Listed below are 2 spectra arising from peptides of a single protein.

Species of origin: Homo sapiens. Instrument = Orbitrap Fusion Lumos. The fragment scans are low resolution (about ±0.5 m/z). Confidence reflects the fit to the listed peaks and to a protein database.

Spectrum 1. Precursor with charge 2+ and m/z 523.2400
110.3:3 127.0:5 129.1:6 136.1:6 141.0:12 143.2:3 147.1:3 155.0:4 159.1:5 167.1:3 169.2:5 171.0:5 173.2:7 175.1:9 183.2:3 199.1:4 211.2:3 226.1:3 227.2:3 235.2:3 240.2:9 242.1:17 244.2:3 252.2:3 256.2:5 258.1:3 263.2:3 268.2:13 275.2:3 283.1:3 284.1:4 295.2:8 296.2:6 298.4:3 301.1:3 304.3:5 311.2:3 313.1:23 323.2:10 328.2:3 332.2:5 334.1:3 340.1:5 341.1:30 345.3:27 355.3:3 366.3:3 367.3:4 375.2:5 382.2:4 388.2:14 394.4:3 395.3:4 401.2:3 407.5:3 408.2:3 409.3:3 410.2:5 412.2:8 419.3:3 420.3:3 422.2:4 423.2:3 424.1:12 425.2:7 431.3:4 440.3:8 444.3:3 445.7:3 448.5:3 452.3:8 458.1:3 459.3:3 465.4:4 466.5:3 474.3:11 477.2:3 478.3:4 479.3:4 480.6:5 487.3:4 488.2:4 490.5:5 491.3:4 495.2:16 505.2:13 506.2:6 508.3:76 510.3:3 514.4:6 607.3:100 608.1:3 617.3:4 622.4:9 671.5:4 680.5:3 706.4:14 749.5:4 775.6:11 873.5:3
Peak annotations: 175.1 [y1]; 345.3 [y3]; 508.3 [y4]; 607.3 [y5]; 706.4 [y6]; 873.5 [y7]; 173.2 [b2]; 340.1 [b3]; 328.2 [y3-NH3]; 775.6 [y7-H3PO4]; 388.2 [y7-H3PO4++]; 155.0 [b2-H2O]; 242.1 [b3-H3PO4]; 341.1 [b4-H3PO4]; 440.3 [b5-H3PO4]; 474.3 [parent-H3PO4++]; 136.1 [immonium Y]
Proposed peptide: GDS(+79.97)VVYGLR
ID confidence: 99%

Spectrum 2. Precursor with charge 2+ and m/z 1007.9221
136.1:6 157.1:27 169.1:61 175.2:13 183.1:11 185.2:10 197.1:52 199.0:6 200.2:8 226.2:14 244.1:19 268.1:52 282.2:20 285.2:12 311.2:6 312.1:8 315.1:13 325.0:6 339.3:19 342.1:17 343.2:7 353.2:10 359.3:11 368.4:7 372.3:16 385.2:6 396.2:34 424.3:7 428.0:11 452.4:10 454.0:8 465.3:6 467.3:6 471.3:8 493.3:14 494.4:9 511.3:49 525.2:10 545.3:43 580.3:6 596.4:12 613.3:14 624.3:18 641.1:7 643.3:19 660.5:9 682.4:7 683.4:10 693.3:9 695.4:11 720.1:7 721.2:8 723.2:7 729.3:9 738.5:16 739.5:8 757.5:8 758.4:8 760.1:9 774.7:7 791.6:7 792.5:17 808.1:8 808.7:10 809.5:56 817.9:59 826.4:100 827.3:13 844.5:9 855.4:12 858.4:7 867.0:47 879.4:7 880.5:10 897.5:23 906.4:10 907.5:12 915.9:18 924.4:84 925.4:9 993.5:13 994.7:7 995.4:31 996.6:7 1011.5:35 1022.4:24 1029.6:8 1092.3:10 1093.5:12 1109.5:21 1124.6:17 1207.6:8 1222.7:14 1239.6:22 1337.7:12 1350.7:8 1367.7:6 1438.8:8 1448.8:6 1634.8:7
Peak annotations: 175.2 [y1]; 342.1 [y2]; 643.3 [y4]; 1022.4 [y7]; 1093.5 [y8]; 817.9 [y13++]; 915.9 [y15++]; 185.2 [b2]; 282.2 [b3]; 452.4 [b5]; 580.3 [b6]; 695.4 [b7]; 993.5 [b10]; 244.1 [y2-H3PO4]; 325.0 [y2-NH3]; 359.3 [y3-H3PO4]; 545.3 [y4-H3PO4]; 924.4 [y7-H3PO4]; 995.4 [y8-H3PO4]; 1109.5 [y9-H3PO4]; 1222.7 [y10-H3PO4]; 1337.7 [y11-H3PO4]; 858.4 [y14-H2O++]; 867.0 [y15-H3PO4++]; 791.6 [b8-NH3]; 1239.6 [b12-H2O]; 353.2 [a4]; 424.3 [a5]; 157.1 [a2 or y1-H2O]; 994.7 [b10 isotope]; 996.6 [y8-H3PO4 isotope]
Proposed peptide: AIPVAQDLNAPS(+79.97)DWDS(+79.97)R
ID confidence: 99%

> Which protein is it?
Osteopontin (SPP1, P10451).

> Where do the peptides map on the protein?
GDSVVYGLR (160-168), AIPVAQDLNAPSDWDSR (204-220).

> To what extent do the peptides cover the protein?
Of 314 residues, they cover 26 (8%).